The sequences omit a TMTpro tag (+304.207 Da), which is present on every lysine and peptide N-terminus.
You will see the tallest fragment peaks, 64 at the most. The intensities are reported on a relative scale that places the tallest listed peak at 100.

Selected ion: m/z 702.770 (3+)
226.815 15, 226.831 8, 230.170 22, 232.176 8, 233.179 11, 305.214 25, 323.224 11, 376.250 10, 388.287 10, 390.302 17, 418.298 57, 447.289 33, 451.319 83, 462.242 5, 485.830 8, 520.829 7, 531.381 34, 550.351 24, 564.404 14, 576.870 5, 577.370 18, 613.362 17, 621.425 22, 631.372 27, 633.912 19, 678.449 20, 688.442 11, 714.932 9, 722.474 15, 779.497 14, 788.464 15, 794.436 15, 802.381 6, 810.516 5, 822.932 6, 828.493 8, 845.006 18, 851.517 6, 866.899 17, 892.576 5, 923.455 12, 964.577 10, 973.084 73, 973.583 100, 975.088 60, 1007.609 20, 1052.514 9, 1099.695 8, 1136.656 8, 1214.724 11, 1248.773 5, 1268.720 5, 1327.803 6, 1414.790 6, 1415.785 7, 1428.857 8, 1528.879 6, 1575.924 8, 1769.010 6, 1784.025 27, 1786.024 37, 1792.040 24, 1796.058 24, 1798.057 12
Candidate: LIFTLDESKK
Certainty: very high
Calculated monoisotopic mass: 2105.2918 Da
Explained intensity: 35%
Bond coverage: 8 of 9
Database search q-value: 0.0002
Protein match: Uncharacterized protein (Bd0214, Q6MR82)
Organism: Bdellovibrio bacteriovorus
Neutral mass: 2105.288 Da
Peak annotations: 305.214: tag ion; 390.302: a1; 418.298: b1; 451.319: y1; 485.830: y3^2+; 531.381: b2; 550.351: y4^2+; 678.449: b3; 714.932: y7^2+; 779.497: b4; 788.464: y8^2+; 828.493: b9^2+; 845.006: y9^2+; 892.576: b5; 1007.609: b6; 1099.695: y4; 1136.656: b7; 1214.724: y5; 1327.803: y6; 1428.857: y7; 1575.924: y8

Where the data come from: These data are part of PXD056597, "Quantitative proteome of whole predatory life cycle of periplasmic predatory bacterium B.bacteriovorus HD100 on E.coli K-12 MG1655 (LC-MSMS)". The analysed material came from Bdellovibrio bacteriovorus HD100. Conditions of this sample: strain: HD100 and K-12 MG1655; material: cell pellet; genotype: wild type; medium: Ca/HEPES buffer. enzyme=trypsin. MS instrument: Orbitrap Fusion Lumos.